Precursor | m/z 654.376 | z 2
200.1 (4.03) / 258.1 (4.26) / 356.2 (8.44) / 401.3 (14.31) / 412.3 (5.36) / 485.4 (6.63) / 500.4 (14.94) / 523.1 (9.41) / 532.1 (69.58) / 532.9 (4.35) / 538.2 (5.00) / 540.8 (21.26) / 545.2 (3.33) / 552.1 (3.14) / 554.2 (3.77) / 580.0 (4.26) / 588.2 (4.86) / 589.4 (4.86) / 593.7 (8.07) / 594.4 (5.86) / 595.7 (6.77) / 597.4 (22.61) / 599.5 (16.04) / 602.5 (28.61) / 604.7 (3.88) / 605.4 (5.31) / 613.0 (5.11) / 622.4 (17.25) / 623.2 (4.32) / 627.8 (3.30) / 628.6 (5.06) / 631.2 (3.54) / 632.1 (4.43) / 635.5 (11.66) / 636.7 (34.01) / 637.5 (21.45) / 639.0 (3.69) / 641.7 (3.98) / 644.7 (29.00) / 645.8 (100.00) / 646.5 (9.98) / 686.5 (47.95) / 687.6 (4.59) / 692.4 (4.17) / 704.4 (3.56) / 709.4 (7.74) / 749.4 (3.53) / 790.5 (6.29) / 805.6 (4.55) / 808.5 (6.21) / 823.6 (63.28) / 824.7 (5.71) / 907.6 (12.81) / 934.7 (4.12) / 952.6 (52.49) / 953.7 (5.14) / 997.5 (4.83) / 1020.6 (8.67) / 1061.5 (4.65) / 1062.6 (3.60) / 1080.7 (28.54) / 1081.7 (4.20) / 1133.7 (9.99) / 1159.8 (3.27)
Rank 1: NLQEHSVVLIR (confidence 99%)
Mods: none; Molecular formula: C57H98N18O17; Calculated mass: 1306.7357 Da; Share of listed intensity explained: 70%; Bond coverage: 10 of 10; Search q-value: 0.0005; Protein: Small ribosomal subunit protein uS12 (rpsL, P21472); Organism: Bacillus subtilis; Neutral mass: 1306.737 Da; Termini: one end was not made by the enzyme; Stretches of unproven order: none
Peak labels: 200.1: a2 | 356.2: b3 | 401.3: y3 | 412.3: y7^2 | 485.4: b4 | 500.4: y4 | 532.1: y9-H2O^2 | 540.8: y9^2 | 594.4: a5 | 597.4: y10^2 | 599.5: y5 | 605.4: b5-NH3 | 622.4: b5 | 623.2: b5 isotope | 645.8: p-H2O^2 | 686.5: y6 | 687.6: y6 isotope | 692.4: b6-NH3 | 709.4: b6 | 790.5: b7-H2O | 805.6: y7-H2O | 808.5: b7 | 823.6: y7 | 824.7: y7 isotope | 907.6: b8 | 934.7: y8-H2O | 952.6: y8 | 953.7: y8 isotope | 1020.6: b9 | 1080.7: y9 | 1081.7: y9 isotope | 1133.7: b10

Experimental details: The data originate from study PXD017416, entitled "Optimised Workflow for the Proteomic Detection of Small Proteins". Taxon: Bacillus subtilis subsp. subtilis str. 168. Cells sonicated; optional small-protein enrichment on 8.5 nm pore styrene-divinylbenzene resin; TCEP/iodoacetamide; digestion with trypsin, Lys-C or Arg-C (RapiGest in main experiment); C18 tips; nanoLC C18 20 cm; top20 CID on Orbitrap Elite or top10 HCD on Q Exactive. Conditions of this sample: strain: 168 trp+; material: cells (intracellular proteins); extract: Lys-C digest; method: LTQ Orbitrap Elite, CID. The proteins underwent trypsin digestion. The technique used to fragment the peptides was CID. Fragment masses are of low resolution, good to about 0.5 m/z.